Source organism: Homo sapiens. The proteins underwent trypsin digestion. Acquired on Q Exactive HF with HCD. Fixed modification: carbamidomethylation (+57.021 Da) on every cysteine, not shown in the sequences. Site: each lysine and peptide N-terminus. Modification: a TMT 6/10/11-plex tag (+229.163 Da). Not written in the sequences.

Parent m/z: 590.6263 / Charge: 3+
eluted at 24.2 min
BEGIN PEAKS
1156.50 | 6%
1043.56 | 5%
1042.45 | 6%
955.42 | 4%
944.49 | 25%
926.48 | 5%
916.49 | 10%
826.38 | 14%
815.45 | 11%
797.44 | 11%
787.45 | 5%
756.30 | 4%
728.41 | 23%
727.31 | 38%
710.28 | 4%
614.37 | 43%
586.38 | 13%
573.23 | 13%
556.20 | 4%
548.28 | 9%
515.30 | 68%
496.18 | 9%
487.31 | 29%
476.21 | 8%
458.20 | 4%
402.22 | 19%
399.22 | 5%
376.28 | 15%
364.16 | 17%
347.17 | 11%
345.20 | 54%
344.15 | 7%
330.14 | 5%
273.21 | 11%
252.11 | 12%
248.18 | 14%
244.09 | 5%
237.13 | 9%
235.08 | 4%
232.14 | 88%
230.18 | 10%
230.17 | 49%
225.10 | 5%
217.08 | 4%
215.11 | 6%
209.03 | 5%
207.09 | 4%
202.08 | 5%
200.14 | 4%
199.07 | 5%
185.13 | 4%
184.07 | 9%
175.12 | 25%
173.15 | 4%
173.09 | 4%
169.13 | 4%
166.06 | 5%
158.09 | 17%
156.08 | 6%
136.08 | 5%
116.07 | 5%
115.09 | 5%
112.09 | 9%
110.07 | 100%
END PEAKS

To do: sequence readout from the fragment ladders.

The precursor sits at m/z 590.6263 with charge 3+, so the neutral mass is 1768.857 Da.

With water plus a proton (19.018) as the starting point, the y ladder from the C-terminus reads:
y1 175.12: +156.10 = R
y2 232.14: +57.02 = G
y3 347.17: +115.03 = D
y4 476.21: +129.04 = E
y6 727.31: +251.10 = a gap that fits H + N (order open)
y7 826.38: +99.07 = V
y8 955.42: +129.04 = E
y9 1042.45: +87.03 = S
y10 1156.50: +114.05 = N
Spacing between the final y ion and MH+: 613.36 = a gap (residues unknown)

With a proton (1.007) as the starting point, the b ladder from the N-terminus reads:
b1 345.20: +344.19 = maybe D, after taking off the terminal +229.16
b2 402.22: +57.02 = G
b3 515.30: +113.08 = L/I
b4 614.37: +99.07 = V
b5 728.41: +114.04 = N
b6 815.45: +87.04 = S
b7 944.49: +129.04 = E
b8 1043.56: +99.07 = V

The steps fix <344.19>GLVNSEV<251.10>EDGR, where a mass stands for residues that they leave open. Any L could be I.

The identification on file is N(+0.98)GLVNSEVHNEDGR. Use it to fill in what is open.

- (+229.16)-N(+0.98): calculated 344.190, observed 344.19
- HN: calculated 251.102, observed 251.10
Whole peptide: calculated 1768.854 Da, measured 1768.857.

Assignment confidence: 99%
Annotation: y1 175.12; y2 232.14; y3 347.17; y4 476.21; y6 727.31; y6^2 364.16; y7 826.38; y8 955.42; y9 1042.45; y10 1156.50; b1 345.20; b2 402.22; b3 515.30; b4 614.37; b5 728.41; b6 815.45; b7 944.49; b8 1043.56; y1-NH3 158.09; y2-NH3 215.11; y3-NH3 330.14; y4-H2O 458.20; y5-NH3 573.23; y6-NH3 710.28; b6-H2O 797.44; b7-H2O 926.48; a3 487.31; a4 586.38; a6 787.45; a7 916.49; internal NS-H2O 184.07; internal SE-H2O 199.07; internal NS 202.08; internal SE 217.08; internal VH 237.13; internal NE 244.09; internal HN 252.11; internal HNED 496.18; H immonium 110.07; R-NH3 immonium 112.09; tag ion 230.17